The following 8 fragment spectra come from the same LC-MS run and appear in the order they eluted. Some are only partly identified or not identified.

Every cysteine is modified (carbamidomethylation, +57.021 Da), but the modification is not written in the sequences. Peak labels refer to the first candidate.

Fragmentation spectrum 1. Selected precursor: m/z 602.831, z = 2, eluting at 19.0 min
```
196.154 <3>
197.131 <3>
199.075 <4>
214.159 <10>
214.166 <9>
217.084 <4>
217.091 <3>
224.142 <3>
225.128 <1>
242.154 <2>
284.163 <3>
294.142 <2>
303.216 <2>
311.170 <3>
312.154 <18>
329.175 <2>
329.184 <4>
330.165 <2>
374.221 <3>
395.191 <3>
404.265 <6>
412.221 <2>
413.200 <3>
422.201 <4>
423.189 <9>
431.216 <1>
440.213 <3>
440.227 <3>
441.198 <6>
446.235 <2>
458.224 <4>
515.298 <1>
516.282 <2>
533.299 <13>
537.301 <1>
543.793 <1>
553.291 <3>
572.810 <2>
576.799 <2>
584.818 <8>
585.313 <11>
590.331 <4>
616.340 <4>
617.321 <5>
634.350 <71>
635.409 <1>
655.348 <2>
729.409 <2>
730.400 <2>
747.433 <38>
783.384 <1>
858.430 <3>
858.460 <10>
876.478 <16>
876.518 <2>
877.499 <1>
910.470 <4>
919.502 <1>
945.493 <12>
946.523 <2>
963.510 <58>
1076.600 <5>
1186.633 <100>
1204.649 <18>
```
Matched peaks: 303.22 = y2 | 404.27 = y3 | 533.30 = y4 | 634.35 = y5 | 747.43 = y6 | 374.22 = y6^2 | 876.48 = y7 | 963.51 = y8 | 1076.60 = y9 | 242.15 = b2 | 329.18 = b3 | 458.22 = b4 | 515.30 = y4-18 | 516.28 = y4-17 | 616.34 = y5-18 | 617.32 = y5-17 | 730.40 = y6-17 | 858.46 = y7-18 | 945.49 = y8-18 | 224.14 = b2-18 | 225.13 = b2-17 | 311.17 = b3-18 | 312.15 = b3-17 | 440.21 = b4-18 | 441.20 = b4-17 | 553.29 = b5-18 | 783.38 = b7-18 | 214.16 = a2 | 1204.65 = precursor | 330.17 = internal-LSE | 431.22 = internal-SELT
Best match: QLSELTT[Formyl]TKR, probability 85%

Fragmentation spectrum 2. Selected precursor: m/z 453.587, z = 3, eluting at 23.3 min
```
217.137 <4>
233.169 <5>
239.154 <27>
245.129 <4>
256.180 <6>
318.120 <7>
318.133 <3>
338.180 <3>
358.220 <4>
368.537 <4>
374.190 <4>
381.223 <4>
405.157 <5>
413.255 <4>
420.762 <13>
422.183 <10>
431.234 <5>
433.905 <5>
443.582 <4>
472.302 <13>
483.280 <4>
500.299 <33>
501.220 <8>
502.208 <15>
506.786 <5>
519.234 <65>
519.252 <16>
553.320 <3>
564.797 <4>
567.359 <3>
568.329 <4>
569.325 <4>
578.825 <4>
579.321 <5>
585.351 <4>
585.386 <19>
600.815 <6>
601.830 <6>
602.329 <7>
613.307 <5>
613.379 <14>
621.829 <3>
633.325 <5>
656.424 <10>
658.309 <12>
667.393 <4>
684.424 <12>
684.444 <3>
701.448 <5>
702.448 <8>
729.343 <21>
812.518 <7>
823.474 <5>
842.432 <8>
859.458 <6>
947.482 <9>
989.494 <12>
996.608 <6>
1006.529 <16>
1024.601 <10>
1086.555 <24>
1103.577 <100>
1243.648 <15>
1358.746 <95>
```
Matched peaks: 422.18 = y3 | 519.23 = y4 | 859.46 = y7 | 1006.53 = y8 | 1103.58 = y9 | 613.38 = b5 | 420.76 = b7^2 | 1024.60 = b9 | 318.12 = y2-17 | 405.16 = y3-17 | 501.22 = y4-18 | 502.21 = y4-17 | 658.31 = y5-17 | 729.34 = y6-17 | 842.43 = y7-17 | 989.49 = y8-17 | 1086.56 = y9-17 | 667.39 = b6-17 | 823.47 = b7-17 | 996.61 = a9 | 1358.75 = precursor | 245.13 = internal-PF | 585.35 = internal-PFLAR
Best match: [Formyl]-VKPFLARPSCR, probability 90%

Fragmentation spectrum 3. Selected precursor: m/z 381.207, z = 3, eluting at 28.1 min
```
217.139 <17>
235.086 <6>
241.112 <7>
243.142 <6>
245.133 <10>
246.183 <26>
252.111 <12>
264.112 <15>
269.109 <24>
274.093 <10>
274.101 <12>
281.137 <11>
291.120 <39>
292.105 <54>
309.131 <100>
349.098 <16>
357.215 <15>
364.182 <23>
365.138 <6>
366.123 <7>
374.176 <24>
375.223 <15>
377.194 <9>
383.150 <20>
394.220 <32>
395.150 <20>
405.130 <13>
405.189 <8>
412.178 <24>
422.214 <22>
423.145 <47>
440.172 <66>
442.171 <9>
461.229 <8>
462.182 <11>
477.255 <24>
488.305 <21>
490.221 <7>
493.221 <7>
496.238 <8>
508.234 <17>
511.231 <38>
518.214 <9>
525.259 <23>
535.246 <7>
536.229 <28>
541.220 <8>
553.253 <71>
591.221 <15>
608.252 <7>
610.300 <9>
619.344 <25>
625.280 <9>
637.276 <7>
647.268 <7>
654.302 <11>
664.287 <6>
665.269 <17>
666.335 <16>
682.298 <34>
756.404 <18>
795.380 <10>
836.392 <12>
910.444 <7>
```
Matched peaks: 246.18 = y2 | 375.22 = y3 | 488.31 = y4 | 619.34 = y5 | 756.40 = y6 | 654.30 = b6 | 357.22 = y3-18 | 910.44 = y8-17 | 637.28 = b6-17
Best match: TLGNHMIEVK, probability 85%

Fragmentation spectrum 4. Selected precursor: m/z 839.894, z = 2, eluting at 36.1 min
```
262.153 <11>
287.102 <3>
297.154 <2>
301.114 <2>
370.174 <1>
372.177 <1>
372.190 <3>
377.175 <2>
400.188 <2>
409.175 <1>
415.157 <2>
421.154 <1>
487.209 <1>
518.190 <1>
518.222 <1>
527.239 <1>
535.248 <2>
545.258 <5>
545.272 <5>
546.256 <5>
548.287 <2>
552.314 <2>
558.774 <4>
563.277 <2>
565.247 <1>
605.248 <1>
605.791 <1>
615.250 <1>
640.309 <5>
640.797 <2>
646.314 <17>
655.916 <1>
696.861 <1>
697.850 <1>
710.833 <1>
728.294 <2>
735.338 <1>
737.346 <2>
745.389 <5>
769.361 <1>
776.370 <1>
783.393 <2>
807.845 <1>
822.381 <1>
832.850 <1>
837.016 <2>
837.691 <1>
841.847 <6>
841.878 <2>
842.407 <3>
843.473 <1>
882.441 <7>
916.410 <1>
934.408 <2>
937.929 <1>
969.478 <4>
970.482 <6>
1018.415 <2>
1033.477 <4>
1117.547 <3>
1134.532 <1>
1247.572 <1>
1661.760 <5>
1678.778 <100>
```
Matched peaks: none
Best match: no peptide assigned

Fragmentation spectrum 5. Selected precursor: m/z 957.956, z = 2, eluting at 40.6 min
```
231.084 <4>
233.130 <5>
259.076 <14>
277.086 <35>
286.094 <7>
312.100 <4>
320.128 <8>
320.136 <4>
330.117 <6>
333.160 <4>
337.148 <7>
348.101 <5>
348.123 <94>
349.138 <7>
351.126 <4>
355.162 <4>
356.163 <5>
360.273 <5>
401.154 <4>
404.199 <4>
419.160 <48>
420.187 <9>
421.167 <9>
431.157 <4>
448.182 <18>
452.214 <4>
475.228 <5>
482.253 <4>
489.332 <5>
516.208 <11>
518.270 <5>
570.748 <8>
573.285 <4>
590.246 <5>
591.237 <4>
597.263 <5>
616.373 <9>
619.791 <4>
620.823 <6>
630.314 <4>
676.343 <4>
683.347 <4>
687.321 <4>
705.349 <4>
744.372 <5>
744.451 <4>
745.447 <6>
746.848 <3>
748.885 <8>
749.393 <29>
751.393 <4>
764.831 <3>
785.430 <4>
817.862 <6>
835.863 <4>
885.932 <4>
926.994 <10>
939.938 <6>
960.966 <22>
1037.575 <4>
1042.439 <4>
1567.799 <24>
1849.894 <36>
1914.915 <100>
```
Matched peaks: 616.37 = y5 | 748.89 = y12^2 | 1567.80 = y13 | 277.09 = b2 | 348.12 = b3 | 419.16 = b4 | 516.21 = b5 | 259.08 = b2-18 | 355.16 = b4-64 | 401.15 = b4-18 | 452.21 = b5-64 | 320.13 = a3 | 1914.92 = precursor | 590.25 = internal-PYAEE
Best match: [Formyl]-TM[Oxidation]AAPYAEEYKEQLVK, probability 40%

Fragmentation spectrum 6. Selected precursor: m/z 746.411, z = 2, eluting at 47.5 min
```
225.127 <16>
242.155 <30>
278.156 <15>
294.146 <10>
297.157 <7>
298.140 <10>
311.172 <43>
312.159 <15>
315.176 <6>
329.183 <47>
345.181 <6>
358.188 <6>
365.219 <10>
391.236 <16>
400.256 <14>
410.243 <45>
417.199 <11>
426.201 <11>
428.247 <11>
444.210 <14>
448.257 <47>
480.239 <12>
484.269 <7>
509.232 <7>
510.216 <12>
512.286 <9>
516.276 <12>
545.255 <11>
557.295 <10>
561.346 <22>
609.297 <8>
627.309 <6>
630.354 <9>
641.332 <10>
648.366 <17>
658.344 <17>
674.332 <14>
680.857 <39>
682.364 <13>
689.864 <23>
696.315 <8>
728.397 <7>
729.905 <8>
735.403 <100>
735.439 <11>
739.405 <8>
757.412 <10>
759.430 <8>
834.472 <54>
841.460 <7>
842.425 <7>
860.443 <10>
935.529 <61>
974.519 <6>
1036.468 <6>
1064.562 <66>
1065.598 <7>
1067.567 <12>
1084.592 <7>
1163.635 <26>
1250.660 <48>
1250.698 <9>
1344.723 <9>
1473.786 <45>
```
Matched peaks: none
Best match: unassigned

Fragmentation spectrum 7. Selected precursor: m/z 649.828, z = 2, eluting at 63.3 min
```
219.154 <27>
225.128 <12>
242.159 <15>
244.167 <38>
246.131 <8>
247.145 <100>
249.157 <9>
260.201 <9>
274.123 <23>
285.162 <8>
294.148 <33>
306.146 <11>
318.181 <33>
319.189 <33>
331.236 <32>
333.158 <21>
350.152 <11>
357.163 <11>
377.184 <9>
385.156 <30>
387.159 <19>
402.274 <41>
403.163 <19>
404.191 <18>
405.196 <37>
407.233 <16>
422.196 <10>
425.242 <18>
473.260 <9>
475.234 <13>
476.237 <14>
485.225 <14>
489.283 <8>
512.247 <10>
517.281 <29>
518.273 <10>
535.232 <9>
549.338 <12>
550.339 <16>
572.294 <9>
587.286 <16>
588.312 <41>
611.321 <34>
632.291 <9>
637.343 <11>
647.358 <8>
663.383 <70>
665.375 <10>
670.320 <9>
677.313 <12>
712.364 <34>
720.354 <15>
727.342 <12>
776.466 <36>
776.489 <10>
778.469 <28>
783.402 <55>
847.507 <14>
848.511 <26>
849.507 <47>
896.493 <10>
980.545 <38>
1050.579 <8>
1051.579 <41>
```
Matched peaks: 244.17 = y2 | 407.23 = y3 | 611.32 = y5 | 712.36 = y6 | 783.40 = y7 | 896.49 = y8 | 403.16 = b3 | 587.29 = b5 | 385.16 = b3-18 | 670.32 = b6-18 | 727.34 = b7-18
Best match: [Formyl]-LTCLATGFYPK, probability 85%

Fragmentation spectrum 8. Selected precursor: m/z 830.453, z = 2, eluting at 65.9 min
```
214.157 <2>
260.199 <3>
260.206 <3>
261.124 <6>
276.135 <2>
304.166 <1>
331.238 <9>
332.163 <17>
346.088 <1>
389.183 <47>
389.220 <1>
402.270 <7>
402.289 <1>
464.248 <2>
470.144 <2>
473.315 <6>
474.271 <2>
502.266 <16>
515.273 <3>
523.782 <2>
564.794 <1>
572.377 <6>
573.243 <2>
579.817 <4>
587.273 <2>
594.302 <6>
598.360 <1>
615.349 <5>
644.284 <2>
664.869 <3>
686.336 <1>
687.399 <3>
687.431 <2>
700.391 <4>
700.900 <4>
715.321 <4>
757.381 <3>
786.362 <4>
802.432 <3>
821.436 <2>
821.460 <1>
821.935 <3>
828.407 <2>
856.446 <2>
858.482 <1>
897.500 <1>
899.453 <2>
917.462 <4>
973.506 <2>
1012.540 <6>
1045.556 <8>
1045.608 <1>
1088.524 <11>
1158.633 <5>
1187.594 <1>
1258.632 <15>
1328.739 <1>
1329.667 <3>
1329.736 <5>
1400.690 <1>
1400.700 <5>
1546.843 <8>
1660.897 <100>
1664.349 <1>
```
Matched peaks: 260.20 = y2 | 331.24 = y3 | 402.27 = y4 | 473.32 = y5 | 572.38 = y6 | 687.40 = y7 | 973.51 = b9 | 1088.52 = b10 | 1187.59 = b11 | 594.30 = b11^2 | 1258.63 = b12 | 1329.67 = b13 | 1400.70 = b14 | 821.44 = precursor-18^2 | 821.94 = precursor-17^2 | 276.14 = internal-FAG | 389.22 = internal-FAGI
Best match: [Formyl]-AFAGILKDEDVAAALK, probability 35%

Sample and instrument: Washes in PBS with protease inhibitors; SDS lysis, TCEP reduction, chloroacetamide alkylation, S-Trap trypsin digestion; nano-LC on Aurora C18 column, 70-min gradient; timsTOF Pro positive-mode DDA-PASEF. Cleaved with trypsin. Recorded on timsTOF Pro.